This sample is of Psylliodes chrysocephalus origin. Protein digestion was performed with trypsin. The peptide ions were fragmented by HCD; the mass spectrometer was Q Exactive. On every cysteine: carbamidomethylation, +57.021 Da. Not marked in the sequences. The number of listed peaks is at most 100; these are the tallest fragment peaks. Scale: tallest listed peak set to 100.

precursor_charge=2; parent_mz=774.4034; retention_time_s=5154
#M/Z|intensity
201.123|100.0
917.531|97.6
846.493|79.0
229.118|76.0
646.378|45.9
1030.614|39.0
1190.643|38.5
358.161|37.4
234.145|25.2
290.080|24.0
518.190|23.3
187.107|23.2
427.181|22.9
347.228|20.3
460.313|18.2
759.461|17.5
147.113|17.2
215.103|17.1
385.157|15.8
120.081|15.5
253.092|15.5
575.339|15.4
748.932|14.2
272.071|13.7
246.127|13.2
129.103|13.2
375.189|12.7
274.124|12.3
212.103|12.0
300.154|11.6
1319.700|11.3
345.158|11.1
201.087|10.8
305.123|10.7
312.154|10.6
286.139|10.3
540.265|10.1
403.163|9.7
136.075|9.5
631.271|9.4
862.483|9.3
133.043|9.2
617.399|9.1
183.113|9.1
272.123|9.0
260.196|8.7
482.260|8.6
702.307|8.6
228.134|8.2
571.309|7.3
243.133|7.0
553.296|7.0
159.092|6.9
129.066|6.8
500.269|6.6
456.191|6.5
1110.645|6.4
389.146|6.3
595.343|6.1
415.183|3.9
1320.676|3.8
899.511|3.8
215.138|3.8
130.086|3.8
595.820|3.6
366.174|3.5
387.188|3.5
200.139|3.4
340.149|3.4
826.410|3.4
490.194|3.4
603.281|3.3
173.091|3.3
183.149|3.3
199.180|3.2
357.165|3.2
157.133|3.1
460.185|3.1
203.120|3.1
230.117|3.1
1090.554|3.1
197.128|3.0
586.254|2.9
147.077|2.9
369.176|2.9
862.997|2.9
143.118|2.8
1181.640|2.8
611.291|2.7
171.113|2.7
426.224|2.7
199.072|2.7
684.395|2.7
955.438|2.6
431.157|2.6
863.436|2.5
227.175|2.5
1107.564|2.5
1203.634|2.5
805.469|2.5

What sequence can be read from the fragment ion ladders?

The precursor sits at m/z 774.4034 with charge 2+, so the neutral mass is 1546.792 Da.

y series read C-terminus first; origin at water plus a proton (19.018):
y1 147.113: +128.095 = K
y2 234.145: +87.032 = S
y3 347.228: +113.083 = L/I
y4 460.313: +113.085 = L/I
y5 575.339: +115.026 = D
y6 646.378: +71.039 = A
y7 759.461: +113.083 = L/I
y8 846.493: +87.032 = S
y9 917.531: +71.038 = A
y10 1030.614: +113.083 = L/I
y11 1190.643: +160.029 = C(+57.02)
Subtracting the last y ion from MH+: 357.16 = a gap that this step does not resolve

b ions, from the N-terminus, starting at a proton (1.007):
b2 229.118: +228.111 = perhaps D + L/I, or E + V, or M + P (order unknown)
b3 358.161: +129.043 = E
b4 518.190: +160.029 = C(+57.02)
b5 631.271: +113.081 = L/I
b6 702.307: +71.036 = A

From these steps alone: <gap 228.111>ECLASLADLLSK. L is written for L/I.

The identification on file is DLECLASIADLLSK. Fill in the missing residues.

DL weighs 228.111, for the gap of 228.111.
Calculated mass 1546.791 Da; observed 1546.792 Da.

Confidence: 0.99
Identified fragments:
- 129.103: y_1-18
- 130.086: y_1-17
- 133.043: immonium C(cam)
- 147.113: y_1
- 199.180: int. LL-28
- 201.123: a_2
- 215.138: int. LE-28
- 227.175: int. LL
- 229.118: b_2
- 234.145: y_2
- 243.133: int. LE
- 246.127: int. CL-28
- 272.071: int. EC-18
- 274.124: int. CL
- 290.080: int. EC
- 300.154: int. IAD
- 340.149: b_3-18
- 345.158: int. CLA
- 347.228: y_3
- 358.161: b_3
- 385.157: int. LEC-18
- 387.188: int. SIAD
- 403.163: int. LEC
- 460.313: y_4
- 490.194: a_4
- 518.190: b_4
- 575.339: y_5
- 595.820: y_11^2
- 603.281: a_5
- 631.271: b_5
- 646.378: y_6
- 702.307: b_6
- 759.461: y_7
- 846.493: y_8
- 899.511: y_9-18
- 917.531: y_9
- 1030.614: y_10
- 1190.643: y_11